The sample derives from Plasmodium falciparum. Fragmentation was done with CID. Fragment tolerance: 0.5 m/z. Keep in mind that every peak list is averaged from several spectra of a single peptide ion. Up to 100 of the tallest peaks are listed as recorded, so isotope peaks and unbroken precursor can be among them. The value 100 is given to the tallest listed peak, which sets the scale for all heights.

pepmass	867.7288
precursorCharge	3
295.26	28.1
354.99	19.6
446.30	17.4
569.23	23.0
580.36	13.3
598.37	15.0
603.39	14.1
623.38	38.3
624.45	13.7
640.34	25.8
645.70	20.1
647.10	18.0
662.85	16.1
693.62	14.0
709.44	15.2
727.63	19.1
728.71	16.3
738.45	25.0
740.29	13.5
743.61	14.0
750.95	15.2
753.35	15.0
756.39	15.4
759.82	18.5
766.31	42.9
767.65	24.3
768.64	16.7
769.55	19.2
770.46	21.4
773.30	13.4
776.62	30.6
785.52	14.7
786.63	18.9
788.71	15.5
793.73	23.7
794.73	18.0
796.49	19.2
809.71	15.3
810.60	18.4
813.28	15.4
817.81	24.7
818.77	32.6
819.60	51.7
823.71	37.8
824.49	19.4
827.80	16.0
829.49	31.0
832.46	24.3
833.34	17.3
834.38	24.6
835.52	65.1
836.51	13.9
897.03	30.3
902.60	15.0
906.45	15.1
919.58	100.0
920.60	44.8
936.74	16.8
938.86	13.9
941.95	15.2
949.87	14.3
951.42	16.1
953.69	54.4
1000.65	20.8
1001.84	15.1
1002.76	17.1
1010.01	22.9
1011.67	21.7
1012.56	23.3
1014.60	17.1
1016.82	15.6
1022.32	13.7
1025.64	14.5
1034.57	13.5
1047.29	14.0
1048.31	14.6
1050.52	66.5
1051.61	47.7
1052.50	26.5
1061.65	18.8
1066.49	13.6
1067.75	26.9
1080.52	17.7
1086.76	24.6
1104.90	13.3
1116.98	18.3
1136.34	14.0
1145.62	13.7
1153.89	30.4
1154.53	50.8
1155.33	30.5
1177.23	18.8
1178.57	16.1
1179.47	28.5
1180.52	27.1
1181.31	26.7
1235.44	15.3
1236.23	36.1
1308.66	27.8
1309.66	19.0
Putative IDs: {"KIES(ph)YYSTQIEEMPLEVADYL": 0.75, "KIESYYS(ph)TQIEEMPLEVADYL": 0.10}
Fragment annotation (best match): 919.58 -> y8+; 1050.52 -> y9+; 835.52 -> precursor-H3PO4+++; 1051.61 -> y9+ M+1; 920.60 -> y8+ M+1; 776.62 -> b12++; 1153.89 -> b19++; 295.26 -> y2+; 1308.66 -> y11+; 1011.67 -> b16++; 727.63 -> b12-H3PO4++; 1309.66 -> y11+ M+1; 951.42 -> b7+; 662.85 -> b11-H3PO4++; 709.44 -> y6+; 598.37 -> b10-H3PO4++; 603.39 -> b5-H3PO4+; 580.36 -> y5+